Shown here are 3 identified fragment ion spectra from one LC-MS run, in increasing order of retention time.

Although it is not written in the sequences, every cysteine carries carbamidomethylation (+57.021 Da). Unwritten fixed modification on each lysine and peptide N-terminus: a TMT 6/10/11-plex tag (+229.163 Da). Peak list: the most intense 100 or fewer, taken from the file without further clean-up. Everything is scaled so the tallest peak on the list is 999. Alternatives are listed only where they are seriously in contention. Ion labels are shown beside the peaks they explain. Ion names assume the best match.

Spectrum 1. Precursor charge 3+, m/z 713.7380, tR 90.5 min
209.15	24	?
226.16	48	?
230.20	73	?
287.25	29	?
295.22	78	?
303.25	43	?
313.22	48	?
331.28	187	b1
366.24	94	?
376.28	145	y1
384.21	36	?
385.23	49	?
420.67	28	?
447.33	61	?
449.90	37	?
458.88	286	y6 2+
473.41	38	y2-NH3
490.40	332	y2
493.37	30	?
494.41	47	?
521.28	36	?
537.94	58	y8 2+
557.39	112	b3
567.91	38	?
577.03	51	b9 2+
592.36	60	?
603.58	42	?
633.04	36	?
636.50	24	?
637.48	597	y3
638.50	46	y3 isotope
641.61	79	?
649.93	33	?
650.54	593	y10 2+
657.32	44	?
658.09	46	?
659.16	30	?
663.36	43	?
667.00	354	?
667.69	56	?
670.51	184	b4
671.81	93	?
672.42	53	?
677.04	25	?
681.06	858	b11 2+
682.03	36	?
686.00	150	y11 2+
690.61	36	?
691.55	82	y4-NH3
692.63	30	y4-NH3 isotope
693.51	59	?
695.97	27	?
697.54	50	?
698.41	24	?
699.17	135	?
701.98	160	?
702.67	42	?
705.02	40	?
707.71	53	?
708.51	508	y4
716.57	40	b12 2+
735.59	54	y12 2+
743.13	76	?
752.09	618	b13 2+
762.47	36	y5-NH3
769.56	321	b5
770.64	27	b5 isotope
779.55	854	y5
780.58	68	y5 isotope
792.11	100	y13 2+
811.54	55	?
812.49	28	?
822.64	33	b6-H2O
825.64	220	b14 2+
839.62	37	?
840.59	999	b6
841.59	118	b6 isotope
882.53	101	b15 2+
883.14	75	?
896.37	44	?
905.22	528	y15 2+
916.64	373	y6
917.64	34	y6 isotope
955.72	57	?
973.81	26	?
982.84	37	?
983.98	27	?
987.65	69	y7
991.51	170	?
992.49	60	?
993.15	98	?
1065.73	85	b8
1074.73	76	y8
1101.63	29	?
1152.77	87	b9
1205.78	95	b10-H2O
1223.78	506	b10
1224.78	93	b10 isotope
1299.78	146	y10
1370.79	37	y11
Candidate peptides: {"TPEIVAPQSAHAAFNK": 0.99}
Calculated monoisotopic mass: 2138.1890 Da
From protein: Sphingosine-1-phosphate lyase 1 (SGPL1, O95470)
Protein positions: 232-247

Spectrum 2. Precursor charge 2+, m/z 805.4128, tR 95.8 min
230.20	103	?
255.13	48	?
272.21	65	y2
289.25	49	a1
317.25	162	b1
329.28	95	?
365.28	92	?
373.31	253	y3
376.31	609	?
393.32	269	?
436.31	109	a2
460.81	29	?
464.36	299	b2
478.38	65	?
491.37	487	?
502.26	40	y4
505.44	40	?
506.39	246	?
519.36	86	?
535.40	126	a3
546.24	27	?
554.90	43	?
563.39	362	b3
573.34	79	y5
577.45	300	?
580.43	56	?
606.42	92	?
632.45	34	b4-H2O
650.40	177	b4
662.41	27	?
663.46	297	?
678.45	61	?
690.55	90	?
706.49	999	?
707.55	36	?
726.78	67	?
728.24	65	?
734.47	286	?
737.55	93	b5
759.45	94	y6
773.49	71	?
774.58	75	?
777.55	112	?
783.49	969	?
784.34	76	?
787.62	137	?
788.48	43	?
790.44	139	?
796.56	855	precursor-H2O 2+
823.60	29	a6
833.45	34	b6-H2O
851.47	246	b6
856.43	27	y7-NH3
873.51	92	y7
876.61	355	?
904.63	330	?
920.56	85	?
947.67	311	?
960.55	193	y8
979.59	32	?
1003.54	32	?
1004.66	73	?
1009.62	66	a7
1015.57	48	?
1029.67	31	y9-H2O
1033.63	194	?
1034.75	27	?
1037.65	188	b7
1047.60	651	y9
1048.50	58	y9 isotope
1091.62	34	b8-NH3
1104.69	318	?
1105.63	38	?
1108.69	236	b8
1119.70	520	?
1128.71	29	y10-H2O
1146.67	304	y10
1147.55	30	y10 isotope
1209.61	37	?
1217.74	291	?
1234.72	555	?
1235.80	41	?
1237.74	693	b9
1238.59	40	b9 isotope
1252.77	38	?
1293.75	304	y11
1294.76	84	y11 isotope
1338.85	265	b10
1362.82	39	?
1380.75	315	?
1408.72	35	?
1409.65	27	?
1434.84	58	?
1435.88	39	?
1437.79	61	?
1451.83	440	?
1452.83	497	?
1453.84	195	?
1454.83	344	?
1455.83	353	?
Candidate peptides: {"SFVSSNWAETPR": 0.99}
Calculated monoisotopic mass: 1608.8099 Da
From protein: RecQ-like DNA helicase BLM (BLM, P54132)
Protein positions: 499-510

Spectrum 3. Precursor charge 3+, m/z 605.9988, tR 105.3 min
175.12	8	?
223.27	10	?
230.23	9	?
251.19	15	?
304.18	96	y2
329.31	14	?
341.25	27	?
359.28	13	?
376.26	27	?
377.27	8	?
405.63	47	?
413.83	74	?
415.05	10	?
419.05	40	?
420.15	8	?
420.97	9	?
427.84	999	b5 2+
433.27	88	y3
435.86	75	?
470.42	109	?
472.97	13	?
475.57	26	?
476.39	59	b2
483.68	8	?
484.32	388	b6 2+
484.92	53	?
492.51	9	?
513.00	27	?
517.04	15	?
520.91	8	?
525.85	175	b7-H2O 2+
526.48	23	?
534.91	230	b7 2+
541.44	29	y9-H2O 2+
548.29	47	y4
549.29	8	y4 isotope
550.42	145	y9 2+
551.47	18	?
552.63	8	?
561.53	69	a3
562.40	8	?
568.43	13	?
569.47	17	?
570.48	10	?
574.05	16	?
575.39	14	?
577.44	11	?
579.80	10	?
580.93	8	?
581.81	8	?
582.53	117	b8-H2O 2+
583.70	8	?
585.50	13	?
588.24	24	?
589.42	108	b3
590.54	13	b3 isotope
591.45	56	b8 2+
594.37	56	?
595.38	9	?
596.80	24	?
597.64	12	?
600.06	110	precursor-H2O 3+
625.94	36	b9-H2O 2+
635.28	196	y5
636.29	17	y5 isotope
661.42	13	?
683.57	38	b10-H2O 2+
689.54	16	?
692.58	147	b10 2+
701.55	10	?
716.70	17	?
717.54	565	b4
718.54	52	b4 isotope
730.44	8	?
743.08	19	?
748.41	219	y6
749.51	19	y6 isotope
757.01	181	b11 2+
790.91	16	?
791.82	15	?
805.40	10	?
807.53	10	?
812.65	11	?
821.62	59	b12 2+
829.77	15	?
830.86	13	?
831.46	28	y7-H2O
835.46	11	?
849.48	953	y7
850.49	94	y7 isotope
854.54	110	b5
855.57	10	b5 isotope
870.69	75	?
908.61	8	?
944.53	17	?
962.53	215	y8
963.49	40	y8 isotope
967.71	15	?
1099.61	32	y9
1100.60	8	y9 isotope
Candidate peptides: {"VFIQHITLSDEER": 0.99}
Calculated monoisotopic mass: 1814.9730 Da
From protein: Helicase-like transcription factor (HLTF, Q14527)
Protein positions: 663-675

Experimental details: Organism of origin: Homo sapiens. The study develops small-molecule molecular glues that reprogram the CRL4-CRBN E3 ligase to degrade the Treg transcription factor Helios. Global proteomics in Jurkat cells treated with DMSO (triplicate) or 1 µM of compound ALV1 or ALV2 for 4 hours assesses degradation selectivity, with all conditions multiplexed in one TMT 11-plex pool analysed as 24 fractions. Conditions of this sample: run type: fraction series; strain: Jurkat; material: cells; health: T-cell acute lymphoblastic leukemia cell line; time: 4 hours; tmt channels: vehicle (DMSO) x3, ALV1 1 µM, ALV2 1 µM; fraction: 19. The protease used was trypsin. Instrument = Orbitrap Fusion Lumos; fragmentation = CID. Expect fragment mass errors of up to 0.5 m/z.